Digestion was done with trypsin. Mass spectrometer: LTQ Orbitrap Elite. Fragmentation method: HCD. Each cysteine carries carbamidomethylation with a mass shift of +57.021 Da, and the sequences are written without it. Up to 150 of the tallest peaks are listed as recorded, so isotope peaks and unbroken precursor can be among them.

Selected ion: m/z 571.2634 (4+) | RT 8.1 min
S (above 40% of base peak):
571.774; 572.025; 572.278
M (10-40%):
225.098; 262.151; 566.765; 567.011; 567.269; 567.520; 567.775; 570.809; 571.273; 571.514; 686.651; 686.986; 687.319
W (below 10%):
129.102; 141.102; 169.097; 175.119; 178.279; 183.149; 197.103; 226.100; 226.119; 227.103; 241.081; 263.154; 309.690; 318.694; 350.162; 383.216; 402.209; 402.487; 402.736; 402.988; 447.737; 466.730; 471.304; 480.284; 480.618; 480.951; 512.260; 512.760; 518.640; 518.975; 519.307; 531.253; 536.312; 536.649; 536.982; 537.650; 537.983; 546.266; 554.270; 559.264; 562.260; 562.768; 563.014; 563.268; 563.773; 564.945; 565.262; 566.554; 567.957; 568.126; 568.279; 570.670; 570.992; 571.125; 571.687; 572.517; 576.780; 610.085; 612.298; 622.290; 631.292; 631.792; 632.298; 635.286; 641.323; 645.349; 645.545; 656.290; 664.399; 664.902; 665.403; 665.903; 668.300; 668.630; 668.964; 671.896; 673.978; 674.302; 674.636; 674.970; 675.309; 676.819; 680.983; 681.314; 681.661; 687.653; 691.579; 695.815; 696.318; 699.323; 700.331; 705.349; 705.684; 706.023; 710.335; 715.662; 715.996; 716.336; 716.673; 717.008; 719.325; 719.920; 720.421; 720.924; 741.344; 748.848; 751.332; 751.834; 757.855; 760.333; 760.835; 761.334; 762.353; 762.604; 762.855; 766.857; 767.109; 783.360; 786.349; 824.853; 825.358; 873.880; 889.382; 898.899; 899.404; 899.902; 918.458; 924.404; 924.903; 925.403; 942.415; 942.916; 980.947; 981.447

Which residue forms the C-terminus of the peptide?
R, arginine.

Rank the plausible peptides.
HSPLTSGTRGDCVQSHGQDSR
Confidence: confident

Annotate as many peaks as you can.
ion	m/z
y1	175.119
a2	197.103
b2	225.098
b2 isotope	226.100
y2	262.151
y2 isotope	263.154
y6++	350.162
SGTR internal	402.209
b11-H2O++	546.266
y5	562.260
y5 isotope	563.268
p-H2O++++	566.765
p-NH3++++	567.011
b12++	635.286
b19+++	674.302
b19+++ isotope	674.636
b19+++ 2nd isotope	674.970
b19+++ 3rd isotope	675.309
y19+++	686.651
y19+++ isotope	686.986
y19+++ 2nd isotope	687.319
y19+++ 3rd isotope	687.653
y6	699.323
y6 isotope	700.331
y20+++	715.662
y20+++ isotope	715.996
y20+++ 2nd isotope	716.336
y20+++ 3rd isotope	716.673
b14++	748.848
y13++	751.332
y13++ isotope	751.834
b15-H2O++	783.360
y7	786.349
y16++	873.880
y17++	924.404
y17++ isotope	924.903
y17++ 2nd isotope	925.403
y18++	980.947
y18++ isotope	981.447

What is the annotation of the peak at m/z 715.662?
m/z 715.662 corresponds to y20+++, i.e. the last 20 residues (SPLTSGTRGDCVQSHGQDSR), charge 3+.